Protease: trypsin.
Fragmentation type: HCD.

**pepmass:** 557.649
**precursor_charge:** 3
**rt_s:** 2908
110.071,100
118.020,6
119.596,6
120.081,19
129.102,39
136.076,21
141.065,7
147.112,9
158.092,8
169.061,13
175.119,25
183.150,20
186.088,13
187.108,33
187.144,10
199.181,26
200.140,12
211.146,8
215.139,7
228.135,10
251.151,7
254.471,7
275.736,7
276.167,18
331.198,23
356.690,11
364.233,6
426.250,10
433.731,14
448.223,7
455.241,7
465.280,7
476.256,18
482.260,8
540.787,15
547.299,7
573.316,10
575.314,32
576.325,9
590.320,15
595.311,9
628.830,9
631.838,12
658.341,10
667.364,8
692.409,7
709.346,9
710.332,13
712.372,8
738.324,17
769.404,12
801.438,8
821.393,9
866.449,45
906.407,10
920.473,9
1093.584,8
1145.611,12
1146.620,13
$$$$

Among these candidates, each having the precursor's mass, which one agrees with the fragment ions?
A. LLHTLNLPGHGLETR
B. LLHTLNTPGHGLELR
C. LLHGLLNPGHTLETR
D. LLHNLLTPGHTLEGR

Answer: A (LLHTLNLPGHGLETR). Matching b and y ions: 13 for A, 6 for B, 3 for C and 9 for D.

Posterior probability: 0.99
Explained peaks: 110.071 immonium H; 158.092 y_1-NH3; 175.119 y_1; 183.150 internal-LP-CO; 187.144 internal-TL-CO; 199.181 a_2; 200.140 internal-LN-CO; 211.146 internal-LP; 215.139 internal-TL; 228.135 internal-LN; 251.151 internal-LH; 276.167 y_2; 356.690 y_6++; 364.233 b_3; 433.731 y_8++; 465.280 b_4; 482.260 y_13+++; 547.299 y_10++; 575.314 y_5; 595.311 y_11-NH3++; 692.409 b_6; 712.372 y_6; 769.404 y_7; 866.449 y_8; 1093.584 y_10